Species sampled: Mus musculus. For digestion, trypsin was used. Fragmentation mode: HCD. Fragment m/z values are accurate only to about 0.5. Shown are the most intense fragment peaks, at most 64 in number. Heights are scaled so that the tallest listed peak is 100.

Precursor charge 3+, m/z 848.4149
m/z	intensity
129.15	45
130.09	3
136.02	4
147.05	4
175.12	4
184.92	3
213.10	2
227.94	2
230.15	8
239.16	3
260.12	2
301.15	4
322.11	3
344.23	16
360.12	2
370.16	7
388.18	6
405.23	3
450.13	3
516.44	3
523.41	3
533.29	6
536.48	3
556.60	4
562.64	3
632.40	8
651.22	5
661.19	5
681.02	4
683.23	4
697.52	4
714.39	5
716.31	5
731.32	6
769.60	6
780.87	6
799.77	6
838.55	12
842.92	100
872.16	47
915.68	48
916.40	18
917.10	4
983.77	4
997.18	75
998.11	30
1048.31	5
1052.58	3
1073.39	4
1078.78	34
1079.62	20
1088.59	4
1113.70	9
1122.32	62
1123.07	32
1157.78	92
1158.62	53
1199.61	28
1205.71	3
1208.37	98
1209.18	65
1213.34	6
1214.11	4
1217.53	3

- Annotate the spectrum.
  136.02 immonium Y, 175.12 y1, 213.10 b2-17, 230.15 b2, 301.15 b3, 322.11 y2, 370.16 b4-18, 388.18 b4, 533.29 b5-18, 714.39 b6, 872.16 y15(2+), 915.68 y16(2+), 916.40 b17(2+), 997.18 y17(2+), 1078.78 y18(2+), 1088.59 y9, 1122.32 y19(2+), 1157.78 y20(2+), 1199.61 y10-18 or y21-17(2+), 1208.37 y21(2+), 1217.53 y10

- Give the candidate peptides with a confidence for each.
  KTASYYSPSGQREFTAGYVQFR (very strong, 99%)

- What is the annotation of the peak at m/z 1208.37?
  Peak at m/z 1208.37, assigned y21(2+): the last 21 residues (TASYYSPSGQREFTAGYVQFR), charge 2+.

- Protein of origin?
  Intelectin-1a (Itln1, O88310), residues 218 to 239.

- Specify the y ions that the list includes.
  y1, y2, y9, y10, y15, y16, y17, y18, y19, y20 and y21.

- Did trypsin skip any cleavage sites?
  The count is 2, after K1 and R12.